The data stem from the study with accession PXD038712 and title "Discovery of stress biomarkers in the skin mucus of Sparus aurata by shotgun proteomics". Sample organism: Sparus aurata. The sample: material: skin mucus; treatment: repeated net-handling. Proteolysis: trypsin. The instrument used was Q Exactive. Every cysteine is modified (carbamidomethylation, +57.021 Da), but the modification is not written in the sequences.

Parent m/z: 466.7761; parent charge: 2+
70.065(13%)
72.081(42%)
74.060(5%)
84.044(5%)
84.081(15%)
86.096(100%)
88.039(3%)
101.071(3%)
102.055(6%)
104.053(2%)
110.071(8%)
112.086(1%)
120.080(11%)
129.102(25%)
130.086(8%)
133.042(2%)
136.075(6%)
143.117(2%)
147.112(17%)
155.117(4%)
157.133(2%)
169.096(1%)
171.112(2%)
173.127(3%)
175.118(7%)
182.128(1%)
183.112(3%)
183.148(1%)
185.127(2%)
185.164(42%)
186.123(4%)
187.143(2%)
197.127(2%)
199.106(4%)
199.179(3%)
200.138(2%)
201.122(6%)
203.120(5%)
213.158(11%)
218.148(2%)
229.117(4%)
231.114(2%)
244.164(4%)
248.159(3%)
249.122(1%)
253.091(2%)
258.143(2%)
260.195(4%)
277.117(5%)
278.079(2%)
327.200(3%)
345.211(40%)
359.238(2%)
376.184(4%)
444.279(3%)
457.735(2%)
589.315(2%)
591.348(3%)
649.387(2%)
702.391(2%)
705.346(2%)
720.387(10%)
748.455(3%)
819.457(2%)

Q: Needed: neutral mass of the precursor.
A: From (m/z − 1.00728) × 2 we get 931.538 Da.

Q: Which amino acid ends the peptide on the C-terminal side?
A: Lysine (K)

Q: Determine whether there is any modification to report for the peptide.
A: No modifications to list.

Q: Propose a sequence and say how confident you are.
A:
#1 LVEFVPTK (0.99)

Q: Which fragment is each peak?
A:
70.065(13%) imm(P)
72.081(42%) imm(V)
74.060(5%) imm(T)
84.044(5%) imm(E-H2O)
84.081(15%) imm(K-NH3)
86.096(100%) imm(L/I)
88.039(3%) unknown
101.071(3%) unknown
102.055(6%) imm(E)
104.053(2%) unknown
110.071(8%) unknown
112.086(1%) unknown
120.080(11%) imm(F)
129.102(25%) y1-H2O+
130.086(8%) y1-NH3+
133.042(2%) unknown
136.075(6%) unknown
143.117(2%) unknown
147.112(17%) y1+
155.117(4%) unknown
157.133(2%) unknown
169.096(1%) unknown
171.112(2%) internal-PT-CO
173.127(3%) unknown
175.118(7%) unknown
182.128(1%) unknown
183.112(3%) unknown
183.148(1%) unknown
185.127(2%) unknown
185.164(42%) a2+
186.123(4%) unknown
187.143(2%) unknown
197.127(2%) internal-VP
199.106(4%) internal-PT
199.179(3%) unknown
200.138(2%) unknown
201.122(6%) internal-VE-CO
203.120(5%) unknown
213.158(11%) b2+
218.148(2%) unknown
229.117(4%) internal-VE
231.114(2%) unknown
244.164(4%) unknown
248.159(3%) y2+
249.122(1%) internal-EF-CO
253.091(2%) unknown
258.143(2%) unknown
260.195(4%) unknown
277.117(5%) internal-EF
278.079(2%) unknown
327.200(3%) y3-H2O+
345.211(40%) y3+
359.238(2%) unknown
376.184(4%) internal-VEF
444.279(3%) y4+
457.735(2%) unknown
589.315(2%) unknown
591.348(3%) y5+
649.387(2%) unknown
702.391(2%) unknown
705.346(2%) unknown
720.387(10%) y6+
748.455(3%) unknown
819.457(2%) y7+

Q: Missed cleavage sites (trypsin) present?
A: None present.

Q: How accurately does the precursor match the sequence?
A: The expected m/z is 466.7762, making the error -0.2 ppm.

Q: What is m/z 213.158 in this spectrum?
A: The ion at m/z 213.158 is b2+, corresponding to the first 2 residues (LV), charge 1+.